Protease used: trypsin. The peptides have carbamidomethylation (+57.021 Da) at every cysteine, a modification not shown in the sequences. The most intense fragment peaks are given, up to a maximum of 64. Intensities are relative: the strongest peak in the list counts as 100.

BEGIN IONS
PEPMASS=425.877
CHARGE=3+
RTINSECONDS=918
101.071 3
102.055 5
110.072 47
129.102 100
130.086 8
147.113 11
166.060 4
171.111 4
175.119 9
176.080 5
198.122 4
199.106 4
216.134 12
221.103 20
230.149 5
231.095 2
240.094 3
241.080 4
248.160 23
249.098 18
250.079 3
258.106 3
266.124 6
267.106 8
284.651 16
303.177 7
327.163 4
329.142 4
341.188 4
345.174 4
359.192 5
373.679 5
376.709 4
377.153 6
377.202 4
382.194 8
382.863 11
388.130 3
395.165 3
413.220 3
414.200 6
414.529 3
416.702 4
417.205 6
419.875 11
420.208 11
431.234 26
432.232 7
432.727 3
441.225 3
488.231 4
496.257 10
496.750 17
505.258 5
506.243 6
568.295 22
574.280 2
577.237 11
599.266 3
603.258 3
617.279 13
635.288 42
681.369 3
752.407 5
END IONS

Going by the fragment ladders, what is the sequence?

The neutral mass is 1274.609 Da for the 3+ precursor at m/z 425.877.

Starting from water plus a proton (19.018), the y series reads from the C-terminus:
y1 175.119: +156.101 = R
y2 303.177: +128.058 = Q
y3 431.234: +128.057 = Q
y4 568.295: +137.061 = H
y5 681.369: +113.074 = L/I
y6 752.407: +71.038 = A
Last y ion to whole peptide (MH+): 523.21 = a gap, not read here

b-ion series, N-terminus onward, starting at 1.007 (a proton):
b2 267.106: +266.099 = a gap that may be E + H (this step gives no order)
b3 395.165: +128.059 = Q

From b 395.165, y 752.407 and the neutral mass: 129.05 = E

Together the steps give <266.099>QEALHQQR, with each open stretch written as its mass. Each L may be isoleucine.

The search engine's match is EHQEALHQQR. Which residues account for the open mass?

- EH: calculated 266.102, observed 266.099
Peptide mass: 1274.612 Da (calculated).

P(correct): 99%
Fragment matches: 175.119 (y1); 303.177 (y2); 431.234 (y3); 568.295 (y4); 284.651 (y4^2+); 681.369 (y5); 341.188 (y5^2+); 752.407 (y6); 376.709 (y6^2+); 441.225 (y7^2+); 505.258 (y8^2+); 382.863 (y9^3+); 267.106 (b2); 395.165 (b3); 413.220 (y3-18); 432.232 (y7-18^2+); 432.727 (y7-17^2+); 496.257 (y8-18^2+); 496.750 (y8-17^2+); 249.098 (b2-18); 377.153 (b3-18); 577.237 (b5-18); 414.200 (b7-18^2+); 102.055 (a1); 419.875 (parent-18^3+); 420.208 (parent-17^3+); 240.094 (int. QE-18); 258.106 (int. QE); 266.124 (int. HQ); 329.142 (int. QEA); 101.071 (Imm-Q); 110.072 (Imm-H)